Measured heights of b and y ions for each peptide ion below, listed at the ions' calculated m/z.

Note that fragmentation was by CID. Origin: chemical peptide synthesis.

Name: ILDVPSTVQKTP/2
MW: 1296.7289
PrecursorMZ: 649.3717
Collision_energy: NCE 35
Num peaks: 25
217.12 4 y2
227.18 5 b2
342.20 20 b3
345.21 5 y3
429.24 2 y8(2+)
441.27 25 b4
473.27 4 y4
478.77 3 y9(2+)
536.29 2 y10(2+)
538.32 2 b5
541.32 4 b10(2+)
572.34 2 y5
591.84 100 b11(2+)
592.83 35 y11(2+)
625.36 3 b6
673.39 3 y6
726.40 1 b7
760.42 1 y7
825.47 6 b8
857.47 49 y8
953.53 10 b9
956.54 11 y9
1071.57 8 y10
1081.63 11 b10
1182.67 39 b11

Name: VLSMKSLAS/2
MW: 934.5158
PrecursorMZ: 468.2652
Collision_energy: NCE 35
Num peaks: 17
177.09 2 y2
213.16 29 b2
300.19 4 b3
362.19 2 y7(2+)
377.20 2 y4
380.23 1 b7(2+)
415.74 26 b8(2+)
418.73 5 y8(2+)
431.23 3 b4
505.30 4 y5
559.33 1 b5
636.34 7 y6
646.36 1 b6
723.37 100 y7
759.44 5 b7
830.48 15 b8
836.45 3 y8

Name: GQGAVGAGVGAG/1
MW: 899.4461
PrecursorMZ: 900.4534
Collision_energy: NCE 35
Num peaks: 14
314.15 2 b4
413.21 5 b5
431.22 3 y6
470.24 5 b6
488.25 23 y7
541.27 17 b7
587.31 11 y8
598.29 15 b8
658.35 2 y9
697.36 86 b9
715.37 2 y10
754.38 24 b10
825.42 100 b11
843.43 2 y11

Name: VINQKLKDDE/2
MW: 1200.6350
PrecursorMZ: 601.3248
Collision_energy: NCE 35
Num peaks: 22
213.16 7 b2
263.09 5 y2
327.20 6 b3
374.20 3 y6(2+)
378.11 4 y3
412.77 4 b7(2+)
438.23 14 y7(2+)
455.26 6 b4
470.28 14 b8(2+)
495.25 62 y8(2+)
506.21 16 y4
527.80 78 b9(2+)
551.79 35 y9(2+)
583.36 100 b5
619.29 22 y5
696.44 12 b6
747.39 21 y6
824.54 13 b7
875.45 7 y7
939.56 10 b8
989.49 36 y8
1054.59 9 b9

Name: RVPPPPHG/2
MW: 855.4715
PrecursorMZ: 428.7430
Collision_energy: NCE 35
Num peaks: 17
213.10 5 y2
225.64 36 b4(2+)
256.18 15 b2
274.17 50 b5(2+)
301.16 2 y6(2+)
310.15 6 y3
322.70 12 b6(2+)
350.69 100 y7(2+)
353.23 6 b3
391.23 76 b7(2+)
407.20 10 y4
450.28 9 b4
504.26 4 y5
547.34 11 b5
601.31 12 y6
644.39 6 b6
700.38 2 y7

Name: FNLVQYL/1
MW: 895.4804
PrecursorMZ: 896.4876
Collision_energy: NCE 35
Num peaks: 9
262.12 2 b2
375.20 11 b3
423.22 14 y3
474.27 16 b4
522.29 4 y4
602.33 39 b5
635.38 5 y5
749.42 10 y6
765.39 100 b6

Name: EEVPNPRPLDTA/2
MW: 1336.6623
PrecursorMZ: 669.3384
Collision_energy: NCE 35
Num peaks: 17
259.09 8 b2
358.16 10 b3
490.76 100 y9(2+)
516.27 21 y5
516.78 5 b9(2+)
540.30 15 y10(2+)
569.26 5 b5
574.29 2 b10(2+)
604.82 5 y11(2+)
624.81 8 b11(2+)
769.42 38 y7
822.41 11 b7
883.46 4 y8
980.52 87 y9
1032.55 2 b9
1079.58 4 y10
1147.57 3 b10

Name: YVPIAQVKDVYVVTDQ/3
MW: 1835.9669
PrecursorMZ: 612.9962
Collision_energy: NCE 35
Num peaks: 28
262.10 7 y2
263.14 11 b2
363.15 17 y3
450.27 3 b8(2+)
462.22 17 y4
473.28 3 b4
507.78 3 b9(2+)
533.77 3 y9(2+)
544.31 4 b5
557.32 15 b10(2+)
561.29 11 y5
583.31 10 y10(2+)
638.85 16 b11(2+)
647.34 2 y11(2+)
672.37 4 b6
682.86 3 y12(2+)
688.38 27 b12(2+)
724.35 11 y6
737.92 69 b13(2+)
739.40 17 y13(2+)
771.44 6 b7
787.92 100 y14(2+)
823.42 2 y7
837.46 14 y15(2+)
845.96 61 b15(2+)
938.45 1 y8
1014.56 2 b9
1113.63 4 b10

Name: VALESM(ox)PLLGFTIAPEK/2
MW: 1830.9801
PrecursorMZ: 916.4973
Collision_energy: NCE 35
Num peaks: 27
373.21 27 y3
413.24 3 b4
444.25 22 y4
500.27 4 b5
557.33 5 y5
647.31 20 b6
658.38 15 y6
710.38 3 y13(2+)
744.36 1 b7
774.90 2 y14(2+)
805.45 8 y7
831.44 27 y15(2+)
857.44 7 b8
862.47 57 y8
970.53 21 b9
975.55 13 y9
1027.55 5 b10
1088.64 2 y10
1174.62 8 b11
1185.69 100 y11
1275.67 3 b12
1332.72 12 y12
1388.75 12 b13
1419.76 18 y13
1459.79 27 b14
1548.80 3 y14
1685.88 2 b16

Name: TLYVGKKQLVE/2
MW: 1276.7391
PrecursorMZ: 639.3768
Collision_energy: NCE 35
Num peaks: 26
215.14 24 b2
247.13 9 y2
360.21 4 y3
372.73 1 y6(2+)
378.20 54 b3
395.74 2 b7(2+)
401.25 5 y7(2+)
450.78 12 y8(2+)
459.77 13 b8(2+)
477.27 11 b4
488.27 4 y4
516.32 18 b9(2+)
532.31 100 y9(2+)
534.29 5 b5
565.85 52 b10(2+)
588.85 12 y10(2+)
616.37 28 y5
662.39 3 b6
744.46 11 y6
790.48 10 b7
801.48 83 y7
900.55 58 y8
918.54 18 b8
1031.62 22 b9
1063.61 34 y9
1130.69 7 b10